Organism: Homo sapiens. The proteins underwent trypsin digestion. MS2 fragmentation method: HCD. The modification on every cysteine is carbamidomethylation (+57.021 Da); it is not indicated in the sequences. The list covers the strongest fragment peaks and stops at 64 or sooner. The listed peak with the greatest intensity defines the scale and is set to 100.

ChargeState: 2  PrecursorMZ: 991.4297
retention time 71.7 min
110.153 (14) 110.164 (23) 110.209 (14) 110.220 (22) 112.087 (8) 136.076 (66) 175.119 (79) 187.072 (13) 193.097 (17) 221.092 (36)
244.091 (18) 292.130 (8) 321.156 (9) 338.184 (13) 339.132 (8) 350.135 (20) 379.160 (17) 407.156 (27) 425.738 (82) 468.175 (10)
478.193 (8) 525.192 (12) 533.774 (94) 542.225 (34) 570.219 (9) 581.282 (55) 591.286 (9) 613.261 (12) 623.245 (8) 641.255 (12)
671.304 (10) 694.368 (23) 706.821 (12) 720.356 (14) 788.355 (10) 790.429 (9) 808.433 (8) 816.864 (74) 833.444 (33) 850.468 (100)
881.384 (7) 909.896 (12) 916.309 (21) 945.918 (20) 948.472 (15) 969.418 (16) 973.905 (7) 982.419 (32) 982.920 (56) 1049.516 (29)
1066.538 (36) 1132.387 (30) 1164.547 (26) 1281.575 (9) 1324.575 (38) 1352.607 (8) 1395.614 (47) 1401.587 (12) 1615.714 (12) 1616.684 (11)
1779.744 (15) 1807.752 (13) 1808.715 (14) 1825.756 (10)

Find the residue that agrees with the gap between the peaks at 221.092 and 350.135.
That is a gap of 129.043, so it matches glutamate (E) (residue mass 129.043).

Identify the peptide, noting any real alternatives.
YGEGYACDTDLRGWYR - 99%

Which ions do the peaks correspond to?
immonium R-NH3 112.087, immonium Y 136.076, y1 175.119, internal GE 187.072, a2 193.097, b2 221.092, internal GEG 244.091, internal GYA 292.130, y2-NH3 321.156, y2 338.184, b3 350.135, a4 379.160, b4 407.156, y8(2+) 533.774, a5 542.225, b5 570.219, y4 581.282, y9(2+) 591.286, a6 613.261, b6-H2O 623.245, b6 641.255, y10(2+) 671.304, y11(2+) 706.821, y5-NH3 720.356, y12(2+) 788.355, y13(2+) 816.864, y6-NH3 833.444, y6 850.468, y14(2+) 881.384, y15(2+) 909.896, b8 916.309, y7-NH3 948.472, p-H2O(2+) 982.419, p-NH3(2+) 982.920, y8-NH3 1049.516, y8 1066.538, b10 1132.387, y9-NH3 1164.547, y10-NH3 1324.575, y11-NH3 1395.614, a15 1779.744, b15 1807.752

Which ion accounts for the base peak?
It is y6 at m/z 850.468: the last 6 residues (LRGWYR), charge 1+.

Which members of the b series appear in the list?
b2, b3, b4, b5, b6, b8, b10 and b15.

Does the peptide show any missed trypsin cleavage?
Missed cleavage count: 1; located after R12.